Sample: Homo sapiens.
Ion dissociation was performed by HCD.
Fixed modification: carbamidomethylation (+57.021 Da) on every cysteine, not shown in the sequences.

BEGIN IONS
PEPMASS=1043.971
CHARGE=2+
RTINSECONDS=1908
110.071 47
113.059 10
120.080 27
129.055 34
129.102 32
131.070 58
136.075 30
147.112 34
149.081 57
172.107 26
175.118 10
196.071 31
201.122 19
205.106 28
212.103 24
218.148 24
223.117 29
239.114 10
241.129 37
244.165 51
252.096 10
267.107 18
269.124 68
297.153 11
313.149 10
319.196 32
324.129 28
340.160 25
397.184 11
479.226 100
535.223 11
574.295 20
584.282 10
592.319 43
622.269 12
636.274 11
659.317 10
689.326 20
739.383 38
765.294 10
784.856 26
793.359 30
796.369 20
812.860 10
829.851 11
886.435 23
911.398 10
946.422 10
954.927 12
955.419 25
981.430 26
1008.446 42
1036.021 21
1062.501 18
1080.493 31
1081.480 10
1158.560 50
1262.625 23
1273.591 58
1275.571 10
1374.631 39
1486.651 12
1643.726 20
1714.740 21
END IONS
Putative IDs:
1. (ac)-M(ox)ANAGPNTNGSQFFICTAK (prob. 0.90)
PTMs: acetylation on the N-terminus and oxidation on M1
Elemental formula: C88H135N25O30S2
Matched intensity: 33%
Bonds covered: 8 of 18
Residues whose order the peaks leave open: M1-N9, G10-Q12
Peaks accounted for: immonium F = 120.080 | y1-H2O = 129.102 | y1 = 147.112 | y2-NH3 = 201.122 | y2 = 218.148 | int(GPN) = 269.124 | int(PNT) = 313.149 | y3 = 319.196 | int(NAGP) = 340.160 | y4 = 479.226 | y5-H2O = 574.295 | y5 = 592.319 | y6 = 739.383 | y15-NH3(2+) = 812.860 | y7 = 886.435 | y10 = 1158.560